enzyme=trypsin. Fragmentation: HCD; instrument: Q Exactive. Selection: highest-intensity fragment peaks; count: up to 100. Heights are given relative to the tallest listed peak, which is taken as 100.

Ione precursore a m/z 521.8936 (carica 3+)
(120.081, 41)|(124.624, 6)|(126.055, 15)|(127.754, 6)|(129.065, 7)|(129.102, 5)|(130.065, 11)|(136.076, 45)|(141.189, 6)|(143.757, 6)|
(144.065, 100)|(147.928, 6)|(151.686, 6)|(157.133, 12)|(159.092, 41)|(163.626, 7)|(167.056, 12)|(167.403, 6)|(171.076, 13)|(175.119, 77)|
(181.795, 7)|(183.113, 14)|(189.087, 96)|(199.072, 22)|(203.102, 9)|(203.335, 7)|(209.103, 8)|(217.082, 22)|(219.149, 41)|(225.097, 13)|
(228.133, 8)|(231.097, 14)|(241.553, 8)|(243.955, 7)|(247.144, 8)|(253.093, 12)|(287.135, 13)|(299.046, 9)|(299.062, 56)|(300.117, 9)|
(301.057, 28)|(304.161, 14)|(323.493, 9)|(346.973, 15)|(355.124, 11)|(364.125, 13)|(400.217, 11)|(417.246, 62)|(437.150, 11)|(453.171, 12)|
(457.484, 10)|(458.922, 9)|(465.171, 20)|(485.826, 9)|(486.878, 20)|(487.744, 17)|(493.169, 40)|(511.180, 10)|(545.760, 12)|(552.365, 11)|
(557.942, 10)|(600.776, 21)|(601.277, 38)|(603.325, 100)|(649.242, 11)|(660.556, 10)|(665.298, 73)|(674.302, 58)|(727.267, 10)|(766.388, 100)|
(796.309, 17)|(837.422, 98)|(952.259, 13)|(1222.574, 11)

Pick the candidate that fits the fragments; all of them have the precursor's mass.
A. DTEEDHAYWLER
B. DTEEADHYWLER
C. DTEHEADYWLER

Answer: A
Per candidate, the matched b and y ions number 9 for A, 7 for B and 7 for C.

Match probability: 0.99
Marked peaks:
y(4)	603.325
y(5)	766.388
y(6)	837.422
a(2)	189.087
y(1)	175.119
y(10)-H2O++	665.298
y(3)	417.246
y(10)++	674.302
imm. Y	136.076
imm. W	159.092
b(2)	217.082
b(2)-H2O	199.072
y(9)-H2O++	600.776
y(7)++	487.744
y(2)	304.161
internal-TE	231.097
y(2)-NH3	287.135
internal-DH-CO	225.097
internal-DH	253.093
internal-EDHA	453.171
y(3)-NH3	400.217
b(6)-H2O++	355.124
internal-EEDH	511.180
internal-TE-CO	203.102
internal-HA	209.103